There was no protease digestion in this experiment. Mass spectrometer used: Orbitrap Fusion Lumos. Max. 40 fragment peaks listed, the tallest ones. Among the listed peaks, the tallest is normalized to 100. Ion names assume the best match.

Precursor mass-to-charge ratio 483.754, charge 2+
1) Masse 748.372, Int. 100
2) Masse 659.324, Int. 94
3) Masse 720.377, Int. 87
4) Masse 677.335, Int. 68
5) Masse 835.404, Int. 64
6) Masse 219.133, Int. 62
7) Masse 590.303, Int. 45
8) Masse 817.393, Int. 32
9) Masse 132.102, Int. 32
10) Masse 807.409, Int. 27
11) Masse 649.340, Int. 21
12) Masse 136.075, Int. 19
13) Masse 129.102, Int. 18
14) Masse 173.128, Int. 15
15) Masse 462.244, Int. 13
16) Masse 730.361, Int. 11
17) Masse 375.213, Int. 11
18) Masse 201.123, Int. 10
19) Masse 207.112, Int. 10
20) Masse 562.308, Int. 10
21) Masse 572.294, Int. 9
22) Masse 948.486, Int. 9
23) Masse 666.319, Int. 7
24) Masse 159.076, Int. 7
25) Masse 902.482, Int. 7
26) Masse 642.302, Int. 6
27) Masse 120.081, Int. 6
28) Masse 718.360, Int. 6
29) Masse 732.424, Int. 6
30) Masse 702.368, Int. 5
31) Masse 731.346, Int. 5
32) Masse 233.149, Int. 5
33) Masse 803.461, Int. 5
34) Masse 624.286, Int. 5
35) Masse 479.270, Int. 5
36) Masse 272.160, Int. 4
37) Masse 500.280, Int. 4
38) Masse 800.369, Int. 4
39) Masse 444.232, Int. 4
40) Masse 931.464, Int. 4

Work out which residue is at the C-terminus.
L/I (leucine or isoleucine).

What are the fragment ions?
132.102 y1 +L | 219.133 y2 +S | 375.213 b3 +RAF | 462.244 b4 +S | 590.303 b5 +Q | 677.335 b6 +S | 748.372 b7 +A | 835.404 b8 +S | 201.123 y2-H2O | 272.160 y3-H2O | 444.232 b4-H2O | 572.294 b5-H2O | 659.324 b6-H2O | 730.361 b7-H2O | 731.346 b7-NH3 | 817.393 b8-H2O | 562.308 a5 | 649.340 a6 | 720.377 a7 | 807.409 a8 | 159.076 internal SA | 120.081 Imm-F

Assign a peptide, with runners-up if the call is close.
RAFSQSASL - very high, 98%

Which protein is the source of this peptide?
Zinc finger protein 354A (ZNF354A, O60765, Homo sapiens), residues 389 to 397; it is shared, with other genes numbering 2.

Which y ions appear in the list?
y1 and y2.

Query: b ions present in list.
b3, b4, b5, b6, b7 and b8.

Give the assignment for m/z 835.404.
Ion b8 is the peak at m/z 835.404: the first 8 residues (RAFSQSAS), charge 1+.